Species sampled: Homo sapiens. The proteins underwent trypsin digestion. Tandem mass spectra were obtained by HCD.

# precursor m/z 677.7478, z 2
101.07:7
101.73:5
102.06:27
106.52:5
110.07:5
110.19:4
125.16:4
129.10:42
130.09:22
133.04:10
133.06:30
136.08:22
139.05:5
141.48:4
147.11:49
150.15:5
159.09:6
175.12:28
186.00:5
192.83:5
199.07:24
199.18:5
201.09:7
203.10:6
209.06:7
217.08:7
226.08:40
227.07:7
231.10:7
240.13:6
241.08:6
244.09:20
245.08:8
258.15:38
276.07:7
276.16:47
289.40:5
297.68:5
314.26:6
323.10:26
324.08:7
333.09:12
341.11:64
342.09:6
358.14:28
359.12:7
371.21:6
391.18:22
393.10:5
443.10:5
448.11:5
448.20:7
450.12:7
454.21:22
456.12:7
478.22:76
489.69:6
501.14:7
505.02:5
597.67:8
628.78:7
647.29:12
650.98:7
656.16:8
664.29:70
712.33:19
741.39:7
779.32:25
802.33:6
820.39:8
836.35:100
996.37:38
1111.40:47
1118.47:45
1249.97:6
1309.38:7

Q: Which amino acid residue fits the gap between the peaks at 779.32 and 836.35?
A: The spacing comes out at 57.03. That corresponds to glycine (G), residue mass 57.02.

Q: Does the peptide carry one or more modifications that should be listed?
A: Yes. Modification list: carbamidomethylation on C4.

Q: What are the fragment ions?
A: 836.35 y7, 478.22 y4, 664.29 y5, 341.11 b3-H2O, 147.11 y1, 1111.40 y9, 276.16 y2, 129.10 y1-H2O, 226.08 b2-H2O, 258.15 y2-H2O, 996.37 y8, 102.06 a1, 779.32 y6, 130.09 y1-NH3, 391.18 y3, 244.09 b2, 333.09 internal-DC[+57.0215]G, 133.04 imm C(cam), 245.08 internal-DE, 217.08 internal-DE-CO, 359.12 b3, 276.07 internal-DC[+57.0215], 227.07 b2-NH3, 501.14 b4-H2O, 489.69 y8-H2O²⁺, 159.09 imm W, 342.09 b3-NH3, 448.11 internal-DC[+57.0215]GD

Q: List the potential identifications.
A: ENDC[+57.0215]GDWSDEK (99%)

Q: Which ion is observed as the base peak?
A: m/z 836.35, ion y7, the last 7 residues (GDWSDEK), charge 1+.

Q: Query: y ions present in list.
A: y1, y2, y3, y4, y5, y6, y7, y8 and y9.

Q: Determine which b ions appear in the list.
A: b2 and b3.